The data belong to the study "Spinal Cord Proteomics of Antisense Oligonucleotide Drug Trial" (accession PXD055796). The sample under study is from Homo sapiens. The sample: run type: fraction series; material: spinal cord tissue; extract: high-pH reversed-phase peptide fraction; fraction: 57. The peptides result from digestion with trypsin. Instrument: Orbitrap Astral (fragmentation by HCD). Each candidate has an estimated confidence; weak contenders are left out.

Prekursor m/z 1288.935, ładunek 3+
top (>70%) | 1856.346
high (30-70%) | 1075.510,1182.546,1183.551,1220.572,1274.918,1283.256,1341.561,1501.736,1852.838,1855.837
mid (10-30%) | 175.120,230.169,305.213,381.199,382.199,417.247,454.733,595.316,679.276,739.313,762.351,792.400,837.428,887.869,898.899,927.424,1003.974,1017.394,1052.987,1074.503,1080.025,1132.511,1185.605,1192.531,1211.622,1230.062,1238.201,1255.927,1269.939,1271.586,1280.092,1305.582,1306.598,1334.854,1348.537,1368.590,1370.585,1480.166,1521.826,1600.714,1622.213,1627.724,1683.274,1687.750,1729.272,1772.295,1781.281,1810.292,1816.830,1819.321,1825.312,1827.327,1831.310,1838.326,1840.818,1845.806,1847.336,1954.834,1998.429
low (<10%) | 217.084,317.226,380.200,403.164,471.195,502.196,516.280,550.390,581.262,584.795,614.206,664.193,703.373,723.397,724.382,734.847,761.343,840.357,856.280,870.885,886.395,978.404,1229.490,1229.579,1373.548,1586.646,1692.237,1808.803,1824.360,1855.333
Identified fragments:
| m/z | ion |
|---|---|
| 175.120 | y1+ |
| 305.213 | cleaved tag |
| 417.247 | y3+ |
| 723.397 | b4+ |
| 837.428 | y6+ |
| 1182.546 | y20++ |
| 1192.531 | y9-NH3+ |
| 1283.256 | precursor-NH3+++ |
| 1305.582 | y22++ |
| 1306.598 | y10+ |
| 1501.736 | b11+ |
| 1622.213 | y28++ |
Candidates: {"[TMTpro]-STETGQYLAMDTDGLLYGSQTPNEEC[Carbamidomethyl]LFLER with a sodium ion in place of a proton (+21.982 Da); the site is not settled": 0.40}
Measured neutral mass: 3863.783 Da